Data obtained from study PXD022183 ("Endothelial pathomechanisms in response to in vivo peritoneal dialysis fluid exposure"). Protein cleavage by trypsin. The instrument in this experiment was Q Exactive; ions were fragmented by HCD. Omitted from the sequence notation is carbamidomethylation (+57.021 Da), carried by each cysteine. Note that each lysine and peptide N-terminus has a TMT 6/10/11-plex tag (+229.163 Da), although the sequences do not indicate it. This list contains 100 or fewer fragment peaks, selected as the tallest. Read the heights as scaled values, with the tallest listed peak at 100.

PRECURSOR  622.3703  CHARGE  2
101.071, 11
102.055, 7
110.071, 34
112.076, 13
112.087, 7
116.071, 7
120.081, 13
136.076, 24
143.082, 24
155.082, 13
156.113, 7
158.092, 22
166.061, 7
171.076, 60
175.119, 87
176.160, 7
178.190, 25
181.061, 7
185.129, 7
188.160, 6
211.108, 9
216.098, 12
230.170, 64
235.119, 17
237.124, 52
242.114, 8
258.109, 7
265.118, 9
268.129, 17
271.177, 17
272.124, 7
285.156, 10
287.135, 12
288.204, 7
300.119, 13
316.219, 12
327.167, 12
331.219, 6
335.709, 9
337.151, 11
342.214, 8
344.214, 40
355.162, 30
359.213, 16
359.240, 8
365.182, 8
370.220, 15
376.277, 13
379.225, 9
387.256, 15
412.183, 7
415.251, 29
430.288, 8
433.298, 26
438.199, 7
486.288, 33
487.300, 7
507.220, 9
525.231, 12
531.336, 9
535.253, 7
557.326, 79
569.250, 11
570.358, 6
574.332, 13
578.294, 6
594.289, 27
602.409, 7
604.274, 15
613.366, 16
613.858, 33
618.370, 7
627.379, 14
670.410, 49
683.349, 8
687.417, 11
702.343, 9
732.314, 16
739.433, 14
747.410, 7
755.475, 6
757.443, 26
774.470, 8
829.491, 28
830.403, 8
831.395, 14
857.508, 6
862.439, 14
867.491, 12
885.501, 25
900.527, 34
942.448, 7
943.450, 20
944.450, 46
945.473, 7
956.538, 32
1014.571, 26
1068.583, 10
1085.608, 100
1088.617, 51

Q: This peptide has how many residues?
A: Length: 10 residues.

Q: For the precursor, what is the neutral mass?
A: From (m/z − 1.00728) × 2 we get 1242.726 Da.

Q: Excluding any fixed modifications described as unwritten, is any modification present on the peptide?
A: Nope.

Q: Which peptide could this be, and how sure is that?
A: NAAALSQALR
Est. probability: 99%

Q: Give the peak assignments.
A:
immonium Q: 101.071
immonium R-NH3: 112.087
y_1-NH3: 158.092
y_1: 175.119
tag ion: 230.170
y_2-NH3: 271.177
internal SQA: 287.135
y_2: 288.204
a_1: 316.219
y_3-NH3: 342.214
b_1: 344.214
y_3: 359.240
a_2: 387.256
b_2: 415.251
b_3: 486.288
y_4: 487.300
b_4: 557.326
y_5: 574.332
precursor-H2O++: 613.366
precursor-NH3++: 613.858
b_5: 670.410
y_6: 687.417
b_6-H2O: 739.433
b_6: 757.443
y_8: 829.491
a_7: 857.508
b_7-H2O: 867.491
b_7: 885.501
y_9: 900.527
b_8: 956.538

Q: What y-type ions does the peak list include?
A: y1, y2, y3, y4, y5, y6, y8 and y9.

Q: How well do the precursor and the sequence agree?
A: m/z calculated: 622.3696. Resulting error: +1.1 ppm.

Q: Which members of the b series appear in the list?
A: b1, b2, b3, b4, b5, b6, b7 and b8.